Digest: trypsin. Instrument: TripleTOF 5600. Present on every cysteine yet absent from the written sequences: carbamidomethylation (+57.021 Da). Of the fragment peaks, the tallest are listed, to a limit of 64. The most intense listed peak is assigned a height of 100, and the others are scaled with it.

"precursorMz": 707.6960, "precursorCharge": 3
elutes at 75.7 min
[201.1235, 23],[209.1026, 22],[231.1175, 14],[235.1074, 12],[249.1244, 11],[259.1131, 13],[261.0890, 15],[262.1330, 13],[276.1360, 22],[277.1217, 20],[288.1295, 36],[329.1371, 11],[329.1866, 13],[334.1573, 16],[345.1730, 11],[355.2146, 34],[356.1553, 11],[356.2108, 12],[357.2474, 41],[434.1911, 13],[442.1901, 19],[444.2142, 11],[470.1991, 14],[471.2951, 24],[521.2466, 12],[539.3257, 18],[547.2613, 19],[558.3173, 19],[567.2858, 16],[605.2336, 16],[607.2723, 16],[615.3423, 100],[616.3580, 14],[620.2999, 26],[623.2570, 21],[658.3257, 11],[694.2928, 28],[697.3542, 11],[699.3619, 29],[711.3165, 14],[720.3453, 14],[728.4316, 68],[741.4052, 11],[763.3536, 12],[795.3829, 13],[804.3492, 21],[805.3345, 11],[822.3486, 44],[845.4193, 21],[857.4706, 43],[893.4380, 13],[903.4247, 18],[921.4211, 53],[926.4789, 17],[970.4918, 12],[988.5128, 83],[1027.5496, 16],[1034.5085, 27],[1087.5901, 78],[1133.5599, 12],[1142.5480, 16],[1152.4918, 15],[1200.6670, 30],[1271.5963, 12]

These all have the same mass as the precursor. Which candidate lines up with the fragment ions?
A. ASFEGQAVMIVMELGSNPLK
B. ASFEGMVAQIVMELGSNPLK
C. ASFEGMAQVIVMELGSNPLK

C (ASFEGMAQVIVMELGSNPLK). In terms of matched b and y ions, the counts are 12 for A, 13 for B and 15 for C.

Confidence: almost certain
Assignments:
int. VM 231.1175
int. SF 235.1074
int. ME 261.0890
b3-H2O 288.1295
int. GSNP 356.1553
y7-NH3++ 356.2108
y3 357.2474
y4 471.2951
y5 558.3173
b6-H2O 605.2336
y6 615.3423
b6 623.2570
b7 694.2928
y7 728.4316
y14-NH3++ 741.4052
b8-H2O 804.3492
b8-NH3 805.3345
b8 822.3486
y8 857.4706
b9 921.4211
y9-H2O 970.4918
y9 988.5128
b10 1034.5085
y10 1087.5901
b11 1133.5599
y11 1200.6670